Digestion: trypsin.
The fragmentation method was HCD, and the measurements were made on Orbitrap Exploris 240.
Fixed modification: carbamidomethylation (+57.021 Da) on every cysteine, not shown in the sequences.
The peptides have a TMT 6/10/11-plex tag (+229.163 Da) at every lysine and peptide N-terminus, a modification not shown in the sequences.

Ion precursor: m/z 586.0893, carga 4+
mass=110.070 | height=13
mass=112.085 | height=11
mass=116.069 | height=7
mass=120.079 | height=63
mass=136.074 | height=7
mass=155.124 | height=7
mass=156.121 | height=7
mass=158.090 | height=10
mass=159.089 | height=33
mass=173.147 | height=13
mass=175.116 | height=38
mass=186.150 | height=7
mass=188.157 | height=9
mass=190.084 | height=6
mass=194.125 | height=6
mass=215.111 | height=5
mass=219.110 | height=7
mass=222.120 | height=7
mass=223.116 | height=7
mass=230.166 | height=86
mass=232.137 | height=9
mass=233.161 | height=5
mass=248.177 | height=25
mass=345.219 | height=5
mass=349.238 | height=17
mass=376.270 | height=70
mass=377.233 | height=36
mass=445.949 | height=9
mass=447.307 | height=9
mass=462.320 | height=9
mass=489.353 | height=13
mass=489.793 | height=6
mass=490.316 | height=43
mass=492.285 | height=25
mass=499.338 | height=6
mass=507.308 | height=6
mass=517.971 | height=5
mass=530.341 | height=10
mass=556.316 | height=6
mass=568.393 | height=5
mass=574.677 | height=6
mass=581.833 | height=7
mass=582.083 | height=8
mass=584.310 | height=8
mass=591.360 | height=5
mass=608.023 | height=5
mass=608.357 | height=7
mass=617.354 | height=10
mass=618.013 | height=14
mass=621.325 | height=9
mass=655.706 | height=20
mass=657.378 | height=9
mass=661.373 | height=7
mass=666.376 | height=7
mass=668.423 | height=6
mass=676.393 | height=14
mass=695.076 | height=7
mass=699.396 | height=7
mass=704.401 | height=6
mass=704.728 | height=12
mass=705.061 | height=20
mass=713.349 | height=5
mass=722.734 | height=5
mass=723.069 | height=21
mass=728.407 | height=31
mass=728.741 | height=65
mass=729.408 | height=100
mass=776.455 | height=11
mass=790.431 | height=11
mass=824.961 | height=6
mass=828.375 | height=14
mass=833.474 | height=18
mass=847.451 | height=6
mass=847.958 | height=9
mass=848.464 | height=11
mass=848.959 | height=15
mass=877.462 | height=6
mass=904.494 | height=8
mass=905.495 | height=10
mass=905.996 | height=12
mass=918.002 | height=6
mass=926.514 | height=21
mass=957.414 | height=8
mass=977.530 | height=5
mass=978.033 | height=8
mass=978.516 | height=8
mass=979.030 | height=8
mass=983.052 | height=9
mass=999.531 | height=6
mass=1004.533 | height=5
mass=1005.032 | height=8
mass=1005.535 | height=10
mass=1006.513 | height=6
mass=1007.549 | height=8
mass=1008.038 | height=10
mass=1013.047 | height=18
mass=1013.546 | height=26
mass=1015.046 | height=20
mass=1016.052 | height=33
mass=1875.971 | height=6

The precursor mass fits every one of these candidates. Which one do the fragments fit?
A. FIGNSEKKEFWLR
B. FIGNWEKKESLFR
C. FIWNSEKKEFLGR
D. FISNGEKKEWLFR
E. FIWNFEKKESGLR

Select C (FIWNSEKKEFLGR). b and y ion matches: 8 for A, 8 for B, 23 for C, 8 for D and 14 for E.

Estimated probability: 99%
Annotated peaks: 112.085 [immonium R-NH3] | 120.079 [immonium F] | 158.090 [y1-NH3] | 159.089 [immonium W] | 175.116 [y1] | 215.111 [y2-NH3] | 230.166 [intact tag] | 232.137 [y2] | 345.219 [y3] | 349.238 [a1] | 377.233 [b1] | 445.949 [y7 3+] | 462.320 [a2] | 489.793 [y6 2+] | 490.316 [b2] | 492.285 [y4] | 517.971 [y9 3+] | 581.833 [parent-NH3 4+] | 582.083 [parent-NH3 4+ isotope] | 617.354 [b9 3+] | 618.013 [y11 3+] | 621.325 [y5] | 655.706 [y12 3+] | 666.376 [b10 3+] | 668.423 [y7 2+] | 676.393 [b3] | 776.455 [y9 2+] | 790.431 [b4] | 824.961 [y10-NH3 2+] | 833.474 [y10 2+] | 877.462 [b5] | 918.002 [y11-NH3 2+] | 926.514 [y11 2+] | 978.516 [a6] | 983.052 [y12 2+] | 1006.513 [b6]